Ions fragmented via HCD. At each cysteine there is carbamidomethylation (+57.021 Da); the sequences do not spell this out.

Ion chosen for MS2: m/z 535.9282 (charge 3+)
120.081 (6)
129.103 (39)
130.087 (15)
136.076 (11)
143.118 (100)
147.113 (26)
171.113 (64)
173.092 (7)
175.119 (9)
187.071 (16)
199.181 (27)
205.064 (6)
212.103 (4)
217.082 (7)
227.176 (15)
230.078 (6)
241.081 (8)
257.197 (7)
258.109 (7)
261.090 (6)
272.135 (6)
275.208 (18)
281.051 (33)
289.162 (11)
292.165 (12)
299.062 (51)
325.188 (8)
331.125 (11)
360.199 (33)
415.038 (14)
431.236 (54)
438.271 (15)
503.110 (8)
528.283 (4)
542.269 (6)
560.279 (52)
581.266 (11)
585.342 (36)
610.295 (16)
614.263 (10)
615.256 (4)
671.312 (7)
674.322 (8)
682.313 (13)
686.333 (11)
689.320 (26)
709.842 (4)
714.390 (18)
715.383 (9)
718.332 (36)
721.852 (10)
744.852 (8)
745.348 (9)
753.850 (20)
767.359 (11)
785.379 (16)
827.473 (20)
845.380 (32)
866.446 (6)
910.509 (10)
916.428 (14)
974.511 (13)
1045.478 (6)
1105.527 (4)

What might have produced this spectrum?
- VATDNMM(ox)LEFYKK: 0.98

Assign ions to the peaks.
imm. F 120.08, y1-H2O 129.10, y1-NH3 130.09, imm. Y 136.08, a2 143.12, y1 147.11, b2 171.11, int AT 173.09, int TD 217.08, int DN 230.08, y2-H2O 257.20, y2 275.21, int YK 292.17, int TDN 331.13, y3 438.27, y4 585.34, y9^2 610.30, b6-H2O 614.26, b6-NH3 615.26, y11-CH4SO^2 686.33, y5 714.39, y11^2 718.33, y12-CH4SO^2 721.85, y12-H2O^2 744.85, y12-NH3^2 745.35, y12^2 753.85, y6 827.47, y7-CH4SO 910.51, y7 974.51, y8 1105.53

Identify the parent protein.
Rho GTPase-activating protein 44 (ARHGAP44, Q17R89), residues 494 to 506.

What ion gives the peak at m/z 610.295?
m/z 610.295 is identified as y9^2, representing the last 9 residues (NMMLEFYKK), charge 2+.